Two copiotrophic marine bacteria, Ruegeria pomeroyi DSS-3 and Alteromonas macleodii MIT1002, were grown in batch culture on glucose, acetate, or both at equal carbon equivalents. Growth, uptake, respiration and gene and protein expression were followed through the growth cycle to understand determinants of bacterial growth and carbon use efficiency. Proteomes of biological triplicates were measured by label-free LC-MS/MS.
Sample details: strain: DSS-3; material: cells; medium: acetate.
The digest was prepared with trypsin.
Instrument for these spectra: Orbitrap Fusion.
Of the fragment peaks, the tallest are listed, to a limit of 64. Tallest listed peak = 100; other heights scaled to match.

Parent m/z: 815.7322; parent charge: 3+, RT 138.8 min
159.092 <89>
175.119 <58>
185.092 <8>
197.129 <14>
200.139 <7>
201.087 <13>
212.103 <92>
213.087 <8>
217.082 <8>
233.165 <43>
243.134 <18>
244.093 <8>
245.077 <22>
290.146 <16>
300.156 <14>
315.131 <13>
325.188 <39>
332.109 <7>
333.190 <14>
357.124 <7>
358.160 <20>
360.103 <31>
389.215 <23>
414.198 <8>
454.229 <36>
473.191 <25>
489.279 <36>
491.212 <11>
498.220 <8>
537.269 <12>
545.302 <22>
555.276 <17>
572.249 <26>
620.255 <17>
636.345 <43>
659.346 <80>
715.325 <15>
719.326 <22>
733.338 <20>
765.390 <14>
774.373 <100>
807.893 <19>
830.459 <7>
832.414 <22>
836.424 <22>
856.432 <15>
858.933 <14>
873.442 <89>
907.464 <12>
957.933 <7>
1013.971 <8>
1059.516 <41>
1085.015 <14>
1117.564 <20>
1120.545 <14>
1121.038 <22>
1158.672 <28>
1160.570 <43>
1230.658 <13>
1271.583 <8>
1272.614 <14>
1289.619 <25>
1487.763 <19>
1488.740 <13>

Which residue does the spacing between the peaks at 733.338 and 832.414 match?
That is a gap of 99.076, so it matches valine (V) (residue mass 99.068).

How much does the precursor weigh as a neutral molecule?
Result 2444.175 Da; calc: (m/z − 1.00728) × 3.

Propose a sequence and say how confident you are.
1. FLDDELVPNIETWVDNGVVDR (prob. 99%)

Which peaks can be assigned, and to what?
159.092 [imm W], 175.119 [y1], 197.129 [int(VP)], 212.103 [int(PN)], 217.082 [int(DE-CO)], 233.165 [a2], 243.134 [int(EL)], 245.077 [int(DE)], 290.146 [y2], 325.188 [int(PNI)], 358.160 [int(DEL)], 360.103 [int(DDE)], 389.215 [y3], 454.229 [int(PNIE)], 473.191 [int(LDDE)], 491.212 [b4], 545.302 [y5], 555.276 [int(PNIET)], 620.255 [b5], 659.346 [y6], 715.325 [b6-H2O], 733.338 [b6], 774.373 [y7], 832.414 [b7], 873.442 [y8], 1059.516 [y9], 1160.570 [y10], 1271.583 [y11-H2O], 1289.619 [y11]